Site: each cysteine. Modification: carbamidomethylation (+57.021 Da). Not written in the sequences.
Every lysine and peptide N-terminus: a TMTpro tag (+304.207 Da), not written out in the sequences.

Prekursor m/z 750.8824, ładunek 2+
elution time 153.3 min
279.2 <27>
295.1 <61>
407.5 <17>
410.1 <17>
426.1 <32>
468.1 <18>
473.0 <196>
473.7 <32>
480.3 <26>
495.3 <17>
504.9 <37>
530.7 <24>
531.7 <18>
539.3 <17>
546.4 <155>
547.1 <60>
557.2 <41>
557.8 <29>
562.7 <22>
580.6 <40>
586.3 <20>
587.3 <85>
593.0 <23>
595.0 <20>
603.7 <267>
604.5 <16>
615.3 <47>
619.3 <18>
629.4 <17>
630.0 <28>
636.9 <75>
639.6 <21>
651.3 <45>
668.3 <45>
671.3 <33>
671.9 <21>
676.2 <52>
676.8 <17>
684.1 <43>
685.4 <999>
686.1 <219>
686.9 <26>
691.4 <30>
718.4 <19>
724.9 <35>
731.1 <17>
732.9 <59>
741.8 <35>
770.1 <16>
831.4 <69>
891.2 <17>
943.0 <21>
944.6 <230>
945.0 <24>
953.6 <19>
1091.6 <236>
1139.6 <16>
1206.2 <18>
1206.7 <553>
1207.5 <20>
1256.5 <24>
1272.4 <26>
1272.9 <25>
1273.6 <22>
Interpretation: YFTDLFDYL (secure)
Calculated monoisotopic mass: 1499.7509 Da
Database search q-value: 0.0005
Cleavage: one end was not made by the enzyme
Peak labels:
- y(2), 295.1
- y(4), 557.2
- b(2), 615.3
- b(4), 831.4
- b(5), 944.6
- b(6), 1091.6
- b(7), 1206.7
- y(4)-18, 539.3
- a(2), 587.3

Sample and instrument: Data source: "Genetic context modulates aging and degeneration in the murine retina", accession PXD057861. Sample origin: Mus musculus. The digest was prepared with trypsin. Instrument: Orbitrap Eclipse (fragmentation by CID). Fragments were measured at unit resolution, so match them within 0.5 m/z.